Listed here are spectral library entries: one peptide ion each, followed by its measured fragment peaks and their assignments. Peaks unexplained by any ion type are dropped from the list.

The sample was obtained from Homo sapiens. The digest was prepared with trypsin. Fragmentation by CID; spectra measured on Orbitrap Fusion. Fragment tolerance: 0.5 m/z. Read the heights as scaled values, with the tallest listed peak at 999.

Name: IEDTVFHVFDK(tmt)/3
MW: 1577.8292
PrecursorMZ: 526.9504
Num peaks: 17
215.1 70 a2
243.1 104 b2
376.2 58 y1
471.4 37 b8(2+)
473.2 26 y2-18
474.3 32 y2-17
491.3 55 y2
511.3 198 y6(2+)
521.0 133 precursor-18(3+)
558.2 37 b5
560.8 46 y7(2+)
611.4 113 y8(2+)
638.3 57 y3
639.3 11 y3 iso1
668.9 999 y9(2+)
724.4 22 y10-18(2+)
733.6 204 y10(2+)
Probability correct: 0.99

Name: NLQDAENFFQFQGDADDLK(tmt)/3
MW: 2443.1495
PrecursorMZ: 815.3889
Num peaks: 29
376.3 699 y1
489.3 247 y2
542.2 118 b5
545.8 126 y8(2+)
604.4 250 y3
610.4 98 y9-18(2+)
619.4 539 y9(2+)
671.3 371 b6
683.4 513 y10(2+)
719.4 311 y4
756.9 999 y11(2+)
770.4 96 b13(2+)
785.3 89 b7
790.3 195 y5
791.2 116 y5 iso1
830.5 197 y12(2+)
863.4 145 b15(2+)
887.5 673 y13(2+)
915.3 238 b8-17
932.4 389 b8
952.0 224 y14(2+)
962.5 344 y7
978.4 208 b17(2+) or y15-18(2+)
1035.0 595 b18(2+)
1079.4 204 b9
1080.4 91 b9 iso1
1207.4 346 b10
1354.6 100 b11
1482.6 126 b12
Probability correct: 0.99

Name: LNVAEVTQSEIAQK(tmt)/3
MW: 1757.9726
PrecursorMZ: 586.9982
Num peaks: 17
252.7 128 y2(2+)
288.3 127 y3(2+)
359.1 59 y1-17
376.2 848 y1
377.2 135 y1 iso1
504.2 534 y2
505.3 228 y2 iso1
527.2 206 b5
558.2 101 y3-17 or y8-18(2+)
567.6 999 y8(2+)
575.4 454 y3
576.3 214 y3 iso1
626.3 490 b6
628.6 776 b12(2+)
766.9 65 y12(2+)
1071.5 106 b10
1184.4 67 b11
Probability correct: 0.99